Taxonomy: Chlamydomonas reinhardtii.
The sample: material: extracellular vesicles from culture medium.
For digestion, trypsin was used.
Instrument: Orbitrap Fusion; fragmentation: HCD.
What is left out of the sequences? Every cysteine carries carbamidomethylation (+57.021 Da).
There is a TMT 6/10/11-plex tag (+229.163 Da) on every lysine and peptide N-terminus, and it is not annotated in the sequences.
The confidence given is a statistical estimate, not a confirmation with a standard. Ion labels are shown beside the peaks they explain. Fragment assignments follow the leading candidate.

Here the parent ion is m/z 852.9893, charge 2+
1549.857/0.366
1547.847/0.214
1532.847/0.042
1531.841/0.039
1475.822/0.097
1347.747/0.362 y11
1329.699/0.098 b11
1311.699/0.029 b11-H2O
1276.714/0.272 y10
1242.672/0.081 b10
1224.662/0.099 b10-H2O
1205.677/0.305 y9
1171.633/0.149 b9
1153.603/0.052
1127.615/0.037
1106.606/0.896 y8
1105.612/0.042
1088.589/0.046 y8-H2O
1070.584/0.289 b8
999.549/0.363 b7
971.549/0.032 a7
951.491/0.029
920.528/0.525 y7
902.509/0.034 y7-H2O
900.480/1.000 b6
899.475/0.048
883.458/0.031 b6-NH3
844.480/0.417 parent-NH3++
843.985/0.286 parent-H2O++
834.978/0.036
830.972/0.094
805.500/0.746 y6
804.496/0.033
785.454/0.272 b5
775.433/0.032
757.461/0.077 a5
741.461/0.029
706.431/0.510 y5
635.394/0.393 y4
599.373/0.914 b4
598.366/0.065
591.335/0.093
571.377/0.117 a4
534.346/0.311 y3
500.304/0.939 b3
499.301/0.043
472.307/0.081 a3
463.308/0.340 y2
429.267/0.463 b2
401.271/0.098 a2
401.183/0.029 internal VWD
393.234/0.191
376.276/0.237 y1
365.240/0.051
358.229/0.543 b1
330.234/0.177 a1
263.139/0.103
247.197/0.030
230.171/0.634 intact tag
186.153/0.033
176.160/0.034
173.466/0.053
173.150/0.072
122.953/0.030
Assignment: QAAVWDVATASK
Probability correct: 99%
Next best: -
Modifications: only the fixed ones
Formula: C71[13C]8H127N17[15N]2O22
Monoisotopic mass: 1703.9612 Da
Cleavages seen: 11 of 11
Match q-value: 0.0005
Neutral mass: 1703.964 Da